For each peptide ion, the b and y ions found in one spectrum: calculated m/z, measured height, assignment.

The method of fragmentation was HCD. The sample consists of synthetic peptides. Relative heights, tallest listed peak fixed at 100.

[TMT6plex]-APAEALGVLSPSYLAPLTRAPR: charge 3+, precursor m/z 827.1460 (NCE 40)
(175.119 12) (y1);
(250.159 1) (y4^2+);
(272.172 10) (y2);
(301.207 54) (b1);
(343.209 10) (y3);
(398.260 3) (b2);
(405.751 10) (y7^2+);
(441.269 5) (y8^2+);
(469.297 9) (b3);
(497.811 4) (y9^2+);
(499.310 3) (y4);
(579.343 3) (y10^2+);
(598.340 38) (b4);
(600.358 3) (y5);
(669.377 68) (b5);
(671.385 22) (y12^2+);
(713.442 1) (y6);
(714.902 13) (y13^2+);
(771.444 8) (y14^2+);
(782.461 22) (b6);
(810.494 20) (y7);
(820.978 3) (y15^2+);
(839.482 100) (b7);
(849.489 10) (y16^2+);
(881.532 13) (y8);
(906.031 7) (y17^2+);
(938.551 43) (b8);
(941.549 12) (y18^2+);
(994.616 8) (y9);
(1006.070 4) (y19^2+);
(1041.589 4) (y20^2+);
(1051.635 14) (b9);
(1069.115 2) (b19^2+);
(1090.115 34) (y21^2+);
(1138.667 11) (b10);
(1153.160 3) (b21^2+);
(1157.679 4) (y10);
(1244.711 4) (y11);
(1341.764 17) (y12);
(1428.796 8) (y13);
(1541.880 5) (y14);
(1697.970 2) (y16)

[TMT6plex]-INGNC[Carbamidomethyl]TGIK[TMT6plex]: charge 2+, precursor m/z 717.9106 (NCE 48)
(343.254 61) (b1);
(376.276 100) (y1);
(457.297 46) (b2);
(489.360 21) (y2);
(514.319 17) (b3);
(546.381 32) (y3);
(628.362 30) (b4);
(647.429 23) (y4);
(788.392 15) (b5);
(807.460 10) (y5);
(889.440 8) (b6);
(946.461 17) (b7);
(978.524 5) (y7)

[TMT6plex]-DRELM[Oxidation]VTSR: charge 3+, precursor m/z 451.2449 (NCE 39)
(175.119 88) (y1);
(251.153 59) (b2^2+);
(262.151 41) (y2);
(315.674 41) (b3^2+);
(345.197 53) (b1);
(363.199 88) (y3);
(372.216 29) (b4^2+);
(445.734 18) (b5^2+);
(462.267 100) (y4);
(495.268 12) (b6^2+);
(504.269 12) (y8^2+);
(545.792 12) (b7^2+);
(609.302 12) (y5)

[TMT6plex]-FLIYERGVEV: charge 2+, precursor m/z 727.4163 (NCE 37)
(118.086 7) (y1);
(247.129 8) (y2);
(377.239 100) (b1);
(426.217 2) (y7^2+);
(490.323 80) (b2);
(526.311 34) (b6^2+);
(554.821 12) (b7^2+);
(559.320 34) (y5);
(603.407 87) (b3);
(668.877 37) (b9^2+);
(688.362 8) (y6);
(766.470 38) (b4);
(851.426 23) (y7);
(895.513 27) (b5);
(964.510 24) (y8);
(1077.594 35) (y9)

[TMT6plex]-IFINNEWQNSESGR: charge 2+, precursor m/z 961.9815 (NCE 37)
(175.119 22) (y1);
(232.140 8) (y2);
(319.172 38) (y3);
(343.254 100) (b1);
(448.215 7) (y4);
(490.323 78) (b2);
(535.247 12) (y5);
(603.407 24) (b3);
(649.290 10) (y6);
(717.450 17) (b4);
(777.349 8) (y7);
(831.493 13) (b5);
(960.535 25) (b6);
(963.428 22) (y8);
(1092.470 6) (y9);
(1146.615 5) (b7);
(1206.513 8) (y10);
(1274.673 3) (b8);
(1320.556 16) (y11);
(1388.716 1) (b9);
(1433.640 10) (y12);
(1580.709 18) (y13);
(1748.844 4) (b13)

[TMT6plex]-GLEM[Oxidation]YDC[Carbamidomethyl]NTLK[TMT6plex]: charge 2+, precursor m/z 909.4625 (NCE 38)
(287.192 48) (b1);
(376.276 100) (y1);
(400.276 48) (b2);
(489.360 41) (y2);
(529.318 84) (b3);
(590.407 21) (y3);
(676.354 9) (b4);
(704.450 20) (y4);
(864.481 56) (y5);
(954.444 7) (b6);
(979.508 15) (y6);
(1142.571 15) (y7)

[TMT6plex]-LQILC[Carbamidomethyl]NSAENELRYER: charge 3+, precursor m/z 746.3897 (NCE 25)
(175.119 75) (y1);
(343.254 29) (b1);
(368.709 42) (y5^2+);
(467.225 9) (y3);
(471.313 27) (b2);
(490.251 56) (y7^2+);
(584.397 22) (b3);
(590.291 5) (y9^2+);
(633.807 7) (y10^2+);
(697.481 27) (b4);
(736.410 22) (y5);
(827.386 19) (y13^2+);
(857.512 14) (b5);
(883.928 18) (y14^2+);
(885.972 15) (b13^2+);
(947.957 42) (y15^2+);
(971.555 8) (b6);
(1032.025 100) (b15^2+);
(1058.587 8) (b7);
(1258.666 16) (b9);
(1501.752 11) (b11)

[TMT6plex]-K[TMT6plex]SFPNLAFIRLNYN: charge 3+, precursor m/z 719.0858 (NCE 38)
(133.061 7) (y1);
(294.218 11) (b1^2+);
(296.124 6) (y2);
(337.734 48) (b2^2+);
(411.268 82) (b3^2+);
(459.794 7) (b4^2+);
(516.816 100) (b5^2+);
(573.358 48) (b6^2+);
(587.428 10) (b1);
(608.876 63) (b7^2+);
(674.460 11) (b2);
(679.352 7) (y5);
(682.411 34) (b8^2+);
(738.953 5) (b9^2+);
(792.436 7) (y6);
(821.529 17) (b3);
(930.567 7) (b12^2+);
(939.505 18) (y7);
(1010.542 31) (y8);
(1032.624 6) (b5);
(1123.626 11) (y9);
(1237.669 7) (y10);
(1334.722 30) (y11)

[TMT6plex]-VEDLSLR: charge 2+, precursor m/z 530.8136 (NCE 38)
(175.119 91) (y1);
(288.203 7) (y2);
(329.239 19) (b1);
(375.235 6) (y3);
(458.281 16) (b2);
(488.319 100) (y4);
(573.308 99) (b3);
(603.346 12) (y5);
(686.392 23) (b4);
(732.389 12) (y6);
(773.424 37) (b5)

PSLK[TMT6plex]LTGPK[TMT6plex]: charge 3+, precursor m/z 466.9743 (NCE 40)
(185.092 64) (b2);
(237.168 15) (y2^2+);
(265.679 1) (y3^2+);
(298.176 9) (b3);
(316.202 4) (y4^2+);
(328.221 65) (b4^2+);
(376.276 73) (y1);
(384.763 2) (b5^2+);
(473.328 72) (y2);
(530.350 100) (y3);
(551.373 21) (y6^2+);
(607.915 9) (y7^2+);
(631.398 69) (y4);
(651.431 22) (y8^2+);
(655.434 10) (b4);
(744.482 20) (y5);
(926.587 1) (b7)

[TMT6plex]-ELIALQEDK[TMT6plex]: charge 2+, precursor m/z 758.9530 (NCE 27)
(359.213 31) (b1);
(376.276 100) (y1);
(472.297 40) (b2);
(491.303 20) (y2);
(585.381 59) (b3);
(620.345 21) (y3);
(656.418 36) (b4);
(748.404 33) (y4);
(769.502 35) (b5);
(861.488 31) (y5);
(897.561 13) (b6);
(932.525 41) (y6);
(1026.603 10) (b7);
(1045.609 18) (y7);
(1141.630 42) (b8);
(1158.693 13) (y8)

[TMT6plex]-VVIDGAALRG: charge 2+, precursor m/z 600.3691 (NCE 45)
(232.140 9) (y2);
(329.239 52) (b1);
(345.224 5) (y3);
(416.262 4) (y4);
(428.307 34) (b2);
(487.299 12) (y5);
(541.391 11) (b3);
(544.320 100) (y6);
(656.418 18) (b4);
(659.347 6) (y7);
(713.440 26) (b5);
(772.431 5) (y8);
(784.477 22) (b6);
(855.514 8) (b7);
(871.500 9) (y9)

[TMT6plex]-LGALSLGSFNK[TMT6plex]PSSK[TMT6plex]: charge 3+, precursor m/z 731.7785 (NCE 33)
(343.254 33) (b1);
(376.276 17) (y1);
(400.276 8) (b2);
(471.313 25) (b3);
(502.829 17) (y5^2+);
(559.850 17) (y6^2+);
(584.397 25) (b4);
(633.385 8) (y7^2+);
(647.393 100) (y4);
(671.429 25) (b5);
(676.901 8) (y8^2+);
(705.411 33) (y9^2+);
(761.953 17) (y10^2+);
(773.971 75) (b11^2+);
(784.513 8) (b6);
(805.469 33) (y11^2+);
(862.011 17) (y12^2+);
(897.530 8) (y13^2+);
(926.041 42) (y14^2+)

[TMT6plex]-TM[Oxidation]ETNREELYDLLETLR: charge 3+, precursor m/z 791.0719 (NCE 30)
(175.119 77) (y1);
(288.203 8) (y2);
(331.218 13) (b1);
(389.251 51) (y3);
(478.253 3) (b2);
(489.747 12) (b6^2+);
(518.293 14) (y4);
(554.269 8) (b7^2+);
(607.296 14) (b3);
(618.790 21) (b8^2+);
(631.377 16) (y5);
(675.332 7) (b9^2+);
(708.344 7) (b4);
(744.461 100) (y6);
(756.864 3) (b10^2+);
(775.415 6) (y12^2+);
(814.377 51) (b11^2+);
(822.386 5) (b5);
(832.436 5) (y13^2+);
(859.488 25) (y7);
(870.919 12) (b12^2+);
(882.960 16) (y14^2+);
(927.461 7) (b13^2+);
(947.481 4) (y15^2+);
(978.488 4) (b6);
(991.983 10) (b14^2+);
(1020.999 9) (y16^2+);
(1022.552 29) (y8);
(1042.506 4) (b15^2+);
(1099.048 6) (b16^2+);
(1135.636 20) (y9);
(1264.678 7) (y10);
(1393.721 8) (y11)